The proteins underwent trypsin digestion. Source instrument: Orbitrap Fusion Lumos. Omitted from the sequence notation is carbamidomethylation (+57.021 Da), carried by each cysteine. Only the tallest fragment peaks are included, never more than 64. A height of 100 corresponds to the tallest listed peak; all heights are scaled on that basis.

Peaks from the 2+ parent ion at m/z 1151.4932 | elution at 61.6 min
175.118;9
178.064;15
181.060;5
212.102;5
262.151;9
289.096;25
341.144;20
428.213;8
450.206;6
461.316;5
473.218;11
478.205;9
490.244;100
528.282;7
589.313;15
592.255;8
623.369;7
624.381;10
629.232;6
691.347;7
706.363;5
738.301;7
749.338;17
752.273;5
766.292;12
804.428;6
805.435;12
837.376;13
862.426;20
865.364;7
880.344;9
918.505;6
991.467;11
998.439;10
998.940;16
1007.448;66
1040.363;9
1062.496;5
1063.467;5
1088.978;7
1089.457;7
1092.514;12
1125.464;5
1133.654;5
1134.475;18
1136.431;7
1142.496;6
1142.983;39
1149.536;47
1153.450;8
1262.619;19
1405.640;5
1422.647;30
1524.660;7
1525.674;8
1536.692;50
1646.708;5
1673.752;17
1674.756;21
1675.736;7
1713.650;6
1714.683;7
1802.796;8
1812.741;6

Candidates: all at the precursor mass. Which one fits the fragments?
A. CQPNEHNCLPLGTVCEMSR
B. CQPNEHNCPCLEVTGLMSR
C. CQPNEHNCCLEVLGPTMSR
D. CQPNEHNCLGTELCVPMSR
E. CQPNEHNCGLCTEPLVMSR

CQPNEHNCLGTELCVPMSR (D).

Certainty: firm
Peak assignments: y1+ 175.118; y2+ 262.151; y4+ 490.244; y5+ 589.313; y6+ 749.338; y7+ 862.426; y8+ 991.467; y9+ 1092.514; y10+ 1149.536; y11+ 1262.619; y12+ 1422.647; y13+ 1536.692; y14+ 1673.752; y14++ 837.376; y15+ 1802.796; y17++ 1007.448; b2+ 289.096; b5+ 629.232; b6+ 766.292; b8+ 1040.363; b9+ 1153.450; b15+ 1812.741; y4-NH3+ 473.218; y17-H2O++ 998.439; y17-NH3++ 998.940; b9-NH3+ 1136.431; a6+ 738.301; prec-H2O++ 1142.496; prec-NH3++ 1142.983; int PN 212.102; int PNE 341.144; int PNEH 478.205; int PNEHNC 752.273; y14+ isotope 1674.756